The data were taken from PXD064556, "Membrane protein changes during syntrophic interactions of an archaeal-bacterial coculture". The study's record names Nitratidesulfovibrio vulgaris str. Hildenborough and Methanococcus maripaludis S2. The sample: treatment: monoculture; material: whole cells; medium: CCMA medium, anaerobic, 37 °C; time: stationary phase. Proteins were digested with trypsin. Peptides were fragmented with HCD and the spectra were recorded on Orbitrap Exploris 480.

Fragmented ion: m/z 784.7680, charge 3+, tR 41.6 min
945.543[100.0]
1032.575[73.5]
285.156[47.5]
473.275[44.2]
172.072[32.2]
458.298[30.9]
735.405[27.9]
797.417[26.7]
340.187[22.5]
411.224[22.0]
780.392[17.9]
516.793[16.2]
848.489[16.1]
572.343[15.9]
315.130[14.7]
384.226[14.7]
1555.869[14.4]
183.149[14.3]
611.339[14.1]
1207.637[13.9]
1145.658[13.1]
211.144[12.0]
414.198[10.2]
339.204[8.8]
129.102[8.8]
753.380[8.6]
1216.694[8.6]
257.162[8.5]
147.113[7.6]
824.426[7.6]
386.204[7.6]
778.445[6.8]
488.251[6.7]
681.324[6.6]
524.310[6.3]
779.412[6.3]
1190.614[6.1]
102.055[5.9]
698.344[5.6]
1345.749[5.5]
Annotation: 147.113 (y1), 458.298 (y4), 572.343 (y5), 735.405 (y6), 848.489 (y7), 945.543 (y8), 473.275 (y8 2+), 1032.575 (y9), 516.793 (y9 2+), 1145.658 (y10), 1216.694 (y11), 1345.749 (y12), 1555.869 (y14), 778.445 (y14 2+), 172.072 (b2), 285.156 (b3), 384.226 (b4), 698.344 (b7), 797.417 (b8), 1207.637 (b12), 129.102 (y1-H2O), 681.324 (b7-NH3), 779.412 (b8-H2O), 780.392 (b8-NH3), 1190.614 (b12-NH3), 257.162 (a3), 183.149 (PL-CO internal), 211.144 (PL internal), 315.130 (AEN internal), 340.187 (PLE internal), 411.224 (PLEA internal), 414.198 (VAEN internal), 488.251 (PLYN internal), 524.310 (PLEAI internal), 611.339 (PLEAIS internal), 102.055 (immonium E)
Matches:
1. GNLVAENVPLEAISPLYNPTIK - confident, 99%
Intensity explained: 96%
Bonds covered: 15 of 21
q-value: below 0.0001
Protein: Methyl-coenzyme M reductase subunit beta (mcrB, Q6LWZ9)
Location: 15-36